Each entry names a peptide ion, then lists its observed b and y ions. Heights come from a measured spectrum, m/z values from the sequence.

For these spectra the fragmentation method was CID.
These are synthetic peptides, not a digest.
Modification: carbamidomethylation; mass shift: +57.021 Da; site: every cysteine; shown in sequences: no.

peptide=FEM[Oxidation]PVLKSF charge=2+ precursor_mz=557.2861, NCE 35
	690.419;100 y6
	419.231;45 y7++
	424.154;39 b3
	733.359;34 b6
	381.213;33 y3
	837.454;32 y7
	277.118;17 b2
	494.297;17 y4
	861.454;16 b7
	253.118;14 y2
	474.747;13 b8++
	620.275;13 b5
	948.486;7 b8
	166.086;3 y1
	483.752;3 y8++
	593.366;2 y5
	966.496;2 y8

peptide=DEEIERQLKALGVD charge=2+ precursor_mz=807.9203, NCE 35
	1013.490;100 b8
	750.407;57 y13++
	1141.585;54 b9
	606.815;32 b10++
	663.357;29 b11++
	741.402;18 b13++
	1212.622;18 b10
	900.406;17 b7
	374.119;13 b3
	602.351;13 y6
	772.347;13 b6
	685.886;12 y12++
	621.364;10 y11++
	999.595;10 y9
	691.867;6 b12++
	403.219;5 y4
	474.256;5 y5
	571.296;5 b9++
	1128.637;5 y10
	245.077;4 b2
	487.203;4 b4
	616.246;4 b5
	715.435;4 y7
	500.301;2 y9++
	564.822;2 y10++
	843.493;2 y8
	1325.706;2 b11
	1241.721;1 y11

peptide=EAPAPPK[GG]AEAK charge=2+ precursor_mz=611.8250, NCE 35
	511.785;100 y9++
	427.740;54 y7++
	854.473;30 y7
	369.177;4 b4
	218.150;3 y2
	547.304;3 y10++
	757.420;3 y6
	418.230;2 y4
	925.510;2 y8
	1022.563;2 y9
	503.254;1 b9++
	805.420;1 b7
	1005.500;1 b9